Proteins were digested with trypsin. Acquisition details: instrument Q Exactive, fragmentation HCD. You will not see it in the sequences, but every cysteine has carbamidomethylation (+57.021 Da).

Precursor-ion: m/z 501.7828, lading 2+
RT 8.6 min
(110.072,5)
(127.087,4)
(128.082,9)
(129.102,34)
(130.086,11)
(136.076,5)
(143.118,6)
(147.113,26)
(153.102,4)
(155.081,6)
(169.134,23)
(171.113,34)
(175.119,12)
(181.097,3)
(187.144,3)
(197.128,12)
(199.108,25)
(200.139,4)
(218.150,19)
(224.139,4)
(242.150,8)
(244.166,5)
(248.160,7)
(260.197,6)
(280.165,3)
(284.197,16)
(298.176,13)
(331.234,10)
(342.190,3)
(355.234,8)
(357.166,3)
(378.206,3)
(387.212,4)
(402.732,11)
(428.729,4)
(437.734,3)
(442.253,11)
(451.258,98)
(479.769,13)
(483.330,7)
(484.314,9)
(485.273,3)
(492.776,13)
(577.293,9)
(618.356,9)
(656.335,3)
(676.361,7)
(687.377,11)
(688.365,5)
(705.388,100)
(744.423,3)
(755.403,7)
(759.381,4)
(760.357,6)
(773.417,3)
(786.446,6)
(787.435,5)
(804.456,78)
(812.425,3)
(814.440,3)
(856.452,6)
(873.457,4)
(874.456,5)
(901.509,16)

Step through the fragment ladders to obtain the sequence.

The precursor has m/z 501.7828 and charge 2+, which gives a neutral mass of 1001.551 Da.

y ions read from the C-terminal end; the starting point is water plus a proton (19.018):
y1 147.113: +128.095 = K
y2 248.160: +101.047 = T
y ion 618.356: +370.196 = an unresolved gap
y ion 705.388: +87.032 = S
y ion 804.456: +99.068 = V
y ion 901.509: +97.053 = P
Gap from the last y ion to MH+: 101.05 = T

b-ion series, N-terminus onward, starting at 1.007 (a proton):
b2 199.108: +198.101 = a gap that could be P + T
b3 298.176: +99.068 = V
b ion 656.335: +358.159 = an unresolved gap
b ion 755.403: +99.068 = V
b ion 856.452: +101.049 = T
Beyond the last b ion, up to the whole peptide (MH+, less water): 128.10 = K

The complement of y 618.356 lies 271.13 from b 656.335: a gap that could be D + R

These steps get as far as TPVS<271.13>VTK, leaving the gaps open.

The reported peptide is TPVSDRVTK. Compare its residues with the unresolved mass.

DR weighs 271.128, for the gap of 271.13.
Peptide mass: 1001.551 Da (calculated).

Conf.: very strong, 99%
Fragment annotation: 129.102 [y1-H2O]; 130.086 [y1-NH3]; 147.113 [y1]; 169.134 [int. PV-CO]; 171.113 [a2]; 181.097 [b2-H2O]; 197.128 [int. PV]; 199.108 [b2]; 248.160 [y2]; 280.165 [b3-H2O]; 298.176 [b3]; 378.206 [b7++]; 402.732 [y7++]; 428.729 [b8++]; 442.253 [y8-H2O++]; 451.258 [y8++]; 492.776 [precursor-H2O++]; 618.356 [y5]; 656.335 [b6]; 687.377 [y6-H2O]; 688.365 [y6-NH3]; 705.388 [y6]; 755.403 [b7]; 786.446 [y7-H2O]; 787.435 [y7-NH3]; 804.456 [y7]; 856.452 [b8]; 901.509 [y8]